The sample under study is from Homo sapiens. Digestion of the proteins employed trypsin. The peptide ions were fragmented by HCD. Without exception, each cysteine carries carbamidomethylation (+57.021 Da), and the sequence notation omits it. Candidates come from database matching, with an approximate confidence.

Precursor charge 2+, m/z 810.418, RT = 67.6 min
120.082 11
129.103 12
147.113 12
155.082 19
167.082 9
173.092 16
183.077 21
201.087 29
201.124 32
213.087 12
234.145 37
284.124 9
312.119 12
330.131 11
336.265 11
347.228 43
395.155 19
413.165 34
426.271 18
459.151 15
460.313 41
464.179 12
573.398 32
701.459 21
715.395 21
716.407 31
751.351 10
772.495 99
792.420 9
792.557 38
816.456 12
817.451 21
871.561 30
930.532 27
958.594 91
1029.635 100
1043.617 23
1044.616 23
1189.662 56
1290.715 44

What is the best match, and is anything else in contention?
EAETCASVAQLLLSK
Estimated confidence: near certain
Alternatives: none

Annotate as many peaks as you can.
129.103 is y1-H2O | 147.113 is y1 | 173.092 is a2 | 183.077 is b2-H2O | 201.087 is b2 | 201.124 is LS internal | 234.145 is y2 | 312.119 is b3-H2O | 330.131 is b3 | 347.228 is y3 | 413.165 is b4-H2O | 426.271 is AQLL internal | 460.313 is y4 | 573.398 is y5 | 701.459 is y6 | 772.495 is y7 | 871.561 is y8 | 958.594 is y9 | 1029.635 is y10 | 1189.662 is y11 | 1290.715 is y12

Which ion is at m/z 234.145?
At m/z 234.145: y2, corresponding to the last 2 residues (SK), charge 1+.

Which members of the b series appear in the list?
b2 and b3.

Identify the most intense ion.
At m/z 1029.635: y10, corresponding to the last 10 residues (ASVAQLLLSK), charge 1+.